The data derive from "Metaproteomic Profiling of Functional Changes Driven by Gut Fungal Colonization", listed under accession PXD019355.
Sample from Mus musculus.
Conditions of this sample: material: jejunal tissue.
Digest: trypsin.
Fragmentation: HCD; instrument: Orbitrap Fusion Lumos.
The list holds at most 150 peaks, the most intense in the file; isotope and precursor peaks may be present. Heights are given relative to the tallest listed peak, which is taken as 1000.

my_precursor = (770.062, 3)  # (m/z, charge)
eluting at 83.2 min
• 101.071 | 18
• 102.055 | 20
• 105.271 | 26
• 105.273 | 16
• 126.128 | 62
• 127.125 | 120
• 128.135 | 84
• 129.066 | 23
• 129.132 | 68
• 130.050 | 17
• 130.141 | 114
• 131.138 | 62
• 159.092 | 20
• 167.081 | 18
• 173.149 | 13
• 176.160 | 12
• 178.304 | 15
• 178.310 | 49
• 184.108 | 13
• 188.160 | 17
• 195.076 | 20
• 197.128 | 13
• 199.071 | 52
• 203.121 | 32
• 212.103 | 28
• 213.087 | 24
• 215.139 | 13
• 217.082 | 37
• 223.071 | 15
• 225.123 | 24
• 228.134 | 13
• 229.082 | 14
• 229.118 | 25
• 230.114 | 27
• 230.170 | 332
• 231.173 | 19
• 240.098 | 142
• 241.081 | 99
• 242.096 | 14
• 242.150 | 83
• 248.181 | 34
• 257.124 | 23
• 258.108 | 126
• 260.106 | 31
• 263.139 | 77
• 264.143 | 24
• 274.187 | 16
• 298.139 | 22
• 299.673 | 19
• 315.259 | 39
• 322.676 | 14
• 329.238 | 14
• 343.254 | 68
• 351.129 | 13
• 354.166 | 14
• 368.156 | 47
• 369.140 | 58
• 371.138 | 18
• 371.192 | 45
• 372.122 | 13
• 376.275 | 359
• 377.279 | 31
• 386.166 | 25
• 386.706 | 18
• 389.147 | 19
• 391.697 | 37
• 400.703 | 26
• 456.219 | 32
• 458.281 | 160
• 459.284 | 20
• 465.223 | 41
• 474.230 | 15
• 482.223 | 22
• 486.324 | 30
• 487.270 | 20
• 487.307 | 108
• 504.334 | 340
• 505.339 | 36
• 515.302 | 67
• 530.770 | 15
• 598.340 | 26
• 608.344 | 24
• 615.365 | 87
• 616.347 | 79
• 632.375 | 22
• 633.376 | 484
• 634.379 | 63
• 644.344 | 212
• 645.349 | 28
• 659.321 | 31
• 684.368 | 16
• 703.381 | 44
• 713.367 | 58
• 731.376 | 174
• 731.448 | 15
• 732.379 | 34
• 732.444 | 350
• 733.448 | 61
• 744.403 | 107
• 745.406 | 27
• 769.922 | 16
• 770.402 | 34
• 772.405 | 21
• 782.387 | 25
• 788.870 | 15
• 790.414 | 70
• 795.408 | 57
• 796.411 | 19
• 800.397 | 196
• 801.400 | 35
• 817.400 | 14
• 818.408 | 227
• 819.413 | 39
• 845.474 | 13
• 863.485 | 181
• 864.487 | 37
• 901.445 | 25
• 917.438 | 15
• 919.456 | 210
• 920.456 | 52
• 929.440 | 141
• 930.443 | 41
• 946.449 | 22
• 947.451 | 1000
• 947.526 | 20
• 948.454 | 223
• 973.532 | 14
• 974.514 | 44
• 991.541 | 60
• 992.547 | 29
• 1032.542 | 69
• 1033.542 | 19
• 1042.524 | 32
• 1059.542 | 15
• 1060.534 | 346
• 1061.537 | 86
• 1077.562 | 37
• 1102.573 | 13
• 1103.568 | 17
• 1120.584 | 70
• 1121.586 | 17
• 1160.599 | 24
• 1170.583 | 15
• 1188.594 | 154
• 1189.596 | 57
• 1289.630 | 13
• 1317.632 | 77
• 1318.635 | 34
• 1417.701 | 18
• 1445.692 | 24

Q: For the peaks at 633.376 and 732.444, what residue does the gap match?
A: Delta = 99.068; match: valine (V) (residue mass 99.068).

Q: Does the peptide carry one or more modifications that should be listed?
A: Yes, a TMT 6/10/11-plex tag on the N-terminus and a TMT 6/10/11-plex tag on K16.

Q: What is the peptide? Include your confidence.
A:
#1 [TMT6plex]-LDGESSELQEQMVEQK[TMT6plex]	secure, 99%

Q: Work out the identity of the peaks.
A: 101.07 imm. Q, 102.06 imm. E, 126.13 tag reporter, 127.13 tag reporter, 128.14 tag reporter, 129.13 tag reporter, 130.14 tag reporter, 131.14 tag reporter, 199.07 ES-H2O internal, 217.08 ES internal, 229.12 VE internal, 230.11 QE-CO internal, 230.17 intact tag, 231.17 intact tag M+1, 240.10 QE-H2O internal, 242.15 LQ internal, 258.11 QE internal, 260.11 QM internal, 315.26 a1, 343.25 b1, 368.16 QEQ-H2O internal, 371.14 EQM-H2O internal, 371.19 ELQ internal, 376.28 y1, 377.28 y1 M+1, 386.17 QEQ internal, 389.15 EQM internal, 458.28 b2, 459.28 b2 M+1, 486.32 y2-H2O, 487.27 y6-H2O++, 487.31 a3, 504.33 y2, 505.34 y2 M+1, 515.30 b3, 615.37 y3-H2O, 616.35 y3-NH3, 633.38 y3, 634.38 y3 M+1, 644.34 b4, 645.35 b4 M+1, 703.38 a5, 713.37 b5-H2O, 731.38 b5, 732.38 b5 M+1, 732.44 y4, 733.45 y4 M+1, 790.41 a6, 800.40 b6-H2O, 801.40 b6-H2O M+1, 818.41 b6, 819.41 b6 M+1, 845.47 y5-H2O, 863.49 y5, 864.49 y5 M+1, 917.44 y14-NH3++, 919.46 a7, 920.46 a7 M+1, 929.44 b7-H2O, 930.44 b7-H2O M+1, 947.45 b7, 948.45 b7 M+1, 973.53 y6-H2O, 974.51 y6-NH3, 991.54 y6, 992.55 y6 M+1, 1032.54 a8, 1033.54 a8 M+1, 1042.52 b8-H2O, 1060.53 b8, 1061.54 b8 M+1, 1102.57 y7-H2O, 1103.57 y7-NH3, 1120.58 y7, 1121.59 y7 M+1, 1160.60 a9, 1170.58 b9-H2O, 1188.59 b9, 1189.60 b9 M+1, 1317.63 b10, 1318.64 b10 M+1, 1417.70 a11, 1445.69 b11

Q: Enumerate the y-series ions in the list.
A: y1, y2, y3, y4, y5, y6 and y7.

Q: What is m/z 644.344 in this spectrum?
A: m/z 644.344: b4, the first 4 residues (LDGE), charge 1+.

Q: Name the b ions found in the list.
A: b1, b2, b3, b4, b5, b6, b7, b8, b9, b10 and b11.

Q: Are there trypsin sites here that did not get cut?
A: Missed sites: 0.